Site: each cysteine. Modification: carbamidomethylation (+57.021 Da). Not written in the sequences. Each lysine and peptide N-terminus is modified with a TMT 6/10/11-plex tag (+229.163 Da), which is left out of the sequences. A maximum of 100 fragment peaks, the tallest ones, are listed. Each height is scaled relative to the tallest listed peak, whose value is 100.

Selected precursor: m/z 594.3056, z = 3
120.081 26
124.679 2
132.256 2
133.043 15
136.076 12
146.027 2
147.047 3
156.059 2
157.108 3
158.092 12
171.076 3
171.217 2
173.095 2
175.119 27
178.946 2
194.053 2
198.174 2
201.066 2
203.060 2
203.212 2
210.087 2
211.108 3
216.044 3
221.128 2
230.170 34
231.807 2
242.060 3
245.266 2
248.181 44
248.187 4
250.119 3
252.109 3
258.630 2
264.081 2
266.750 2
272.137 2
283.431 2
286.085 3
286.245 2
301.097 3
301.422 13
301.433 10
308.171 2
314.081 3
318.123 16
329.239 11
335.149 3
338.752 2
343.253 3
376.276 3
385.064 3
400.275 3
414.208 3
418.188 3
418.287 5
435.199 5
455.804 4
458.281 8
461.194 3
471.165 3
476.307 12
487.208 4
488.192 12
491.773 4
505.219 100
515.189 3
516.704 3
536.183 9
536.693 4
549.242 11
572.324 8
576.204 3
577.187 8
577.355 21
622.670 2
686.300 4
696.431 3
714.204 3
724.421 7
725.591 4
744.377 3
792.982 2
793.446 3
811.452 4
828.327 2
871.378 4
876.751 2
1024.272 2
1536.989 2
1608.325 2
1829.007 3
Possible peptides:
- VFTFSVGQHNYD(-h2o)R (very likely, 90%)
Modifications: dehydration on D12
Molecular formula: C79[13C]4H118N21[15N]O22
Mass error: +3.0 ppm
Bonds covered: 11 of 12
From protein: Voltage-dependent calcium channel subunit alpha-2/delta-1 (Cacna2d1, O08532)
Position in protein: 384-396
Protein's organism: Mus musculus
Stretches of unproven order: G7-Q8
Peak assignments: y1 at 175.12 | y2 at 272.14 | y3 at 435.20 | y4 at 549.24 | y5 at 686.30 | y7 at 871.38 | b1 at 329.24 | b2 at 476.31 | b3 at 577.36 | b4 at 724.42 | b5 at 811.45 | y1-H2O at 157.11 | y1-NH3 at 158.09 | b5-H2O at 793.45 | a4 at 696.43 | F immonium at 120.08 | Y immonium at 136.08 | cleaved tag at 230.17

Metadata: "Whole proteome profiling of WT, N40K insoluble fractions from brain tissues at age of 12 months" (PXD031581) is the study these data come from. Source species: Mus musculus. Sample conditions: run type: fraction series; material: hippocampus; time: 12 months of age; extract: RIPA-insoluble fraction (8 M urea, 2% SDS); tmt mix: wild type and N40K transgenic; fraction: 30. The sample was digested using trypsin. Mass spectrometer Q Exactive HF, fragmentation HCD.